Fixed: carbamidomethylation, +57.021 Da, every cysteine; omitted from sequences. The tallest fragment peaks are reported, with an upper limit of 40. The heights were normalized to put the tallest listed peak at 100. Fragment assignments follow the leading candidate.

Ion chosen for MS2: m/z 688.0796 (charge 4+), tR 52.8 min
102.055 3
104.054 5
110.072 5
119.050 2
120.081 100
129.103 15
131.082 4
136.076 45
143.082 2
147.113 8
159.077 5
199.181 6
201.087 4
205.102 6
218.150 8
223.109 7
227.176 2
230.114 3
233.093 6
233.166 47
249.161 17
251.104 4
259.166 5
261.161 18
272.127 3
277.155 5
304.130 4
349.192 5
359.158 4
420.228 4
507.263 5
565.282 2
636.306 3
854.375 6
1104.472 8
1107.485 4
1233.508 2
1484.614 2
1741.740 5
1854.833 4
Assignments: {"147.113": "y(1)", "218.150": "y(2)", "349.192": "y(3)", "420.228": "y(4)", "507.263": "y(5)", "636.306": "y(6)", "854.375": "y(8)", "1104.472": "y(10)", "1233.508": "y(11)", "1484.614": "y(13)", "1741.740": "y(15)", "1854.833": "y(16)", "261.161": "b(2)", "129.103": "y(1)-H2O", "233.166": "a(2)", "131.082": "internal SA-CO", "143.082": "internal AA", "159.077": "internal SA", "199.181": "internal LI-CO", "201.087": "internal AE", "223.109": "internal YS-CO", "227.176": "internal LI", "230.114": "internal SAA", "233.093": "internal YS-H2O", "249.161": "internal IY-CO", "251.104": "internal YS", "272.127": "internal AAE", "277.155": "internal IY", "359.158": "internal SAAE", "102.055": "E immonium", "104.054": "M immonium", "110.072": "H immonium", "120.081": "F immonium", "136.076": "Y immonium"}
Peptide candidates:
1. FLIYSAAELKENHESYSMESAMAK (very high)
Modified residues: none
Elemental formula: C121H185N29O40S2
Calculated mass: 2748.2775 Da
Mass error: +4.3 ppm
Explained intensity: 94%
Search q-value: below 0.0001
Order not fixed by the main ion series: F1-L2, I3-E8, K10-E11, N12-H13, S15-Y16, S17-M18

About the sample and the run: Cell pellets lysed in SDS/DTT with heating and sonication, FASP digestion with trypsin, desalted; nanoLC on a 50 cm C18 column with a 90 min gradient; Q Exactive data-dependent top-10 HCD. Enzymatic digestion was performed using trypsin. Instrument for these spectra: Q Exactive.